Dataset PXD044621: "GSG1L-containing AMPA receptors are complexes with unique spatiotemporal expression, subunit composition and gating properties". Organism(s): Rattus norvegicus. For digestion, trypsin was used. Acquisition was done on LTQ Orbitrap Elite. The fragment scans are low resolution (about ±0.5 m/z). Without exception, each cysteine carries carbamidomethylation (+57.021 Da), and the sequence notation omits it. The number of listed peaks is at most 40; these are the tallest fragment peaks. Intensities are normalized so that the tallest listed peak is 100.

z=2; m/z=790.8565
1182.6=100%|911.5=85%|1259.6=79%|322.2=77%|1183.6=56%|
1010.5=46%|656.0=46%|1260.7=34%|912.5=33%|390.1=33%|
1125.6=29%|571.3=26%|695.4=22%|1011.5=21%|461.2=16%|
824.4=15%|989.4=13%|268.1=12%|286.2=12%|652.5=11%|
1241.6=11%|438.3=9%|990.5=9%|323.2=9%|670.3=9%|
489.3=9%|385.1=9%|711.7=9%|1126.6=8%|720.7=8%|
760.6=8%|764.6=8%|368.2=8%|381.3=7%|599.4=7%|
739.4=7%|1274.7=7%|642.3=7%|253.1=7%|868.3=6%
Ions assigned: 322.2 y2+ | 695.4 y5+ | 824.4 y6+ | 911.5 y7+ | 1010.5 y8+ | 1125.6 y9+ | 1182.6 y10+ | 656.0 y11++ | 720.7 y12++ | 571.3 b5+ | 670.3 b6+ | 1259.6 b11+ | 253.1 b2-H2O+ | 381.3 b3-H2O+ | 438.3 b4-H2O+ | 652.5 b6-H2O+ | 739.4 b7-H2O+ | 868.3 b8-H2O+ | 1241.6 b11-H2O+ | 642.3 a6+ | 912.5 y7+ M+1 | 1011.5 y8+ M+1 | 1183.6 y10+ M+1 | 1260.7 b11+ M+1
Proposed sequence: [Formyl]-IEKGDVSEEEDFR (highly likely, 85%); another sequence or form (less likely, 15%)
Chemical formula: C66H101N17O28 | Calculated monoisotopic mass: 1579.7002 Da | Precursor mass error: -1.1 ppm | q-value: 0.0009 | Species: Rattus norvegicus | Order not shown by the fragments: E9-D11, F12-R13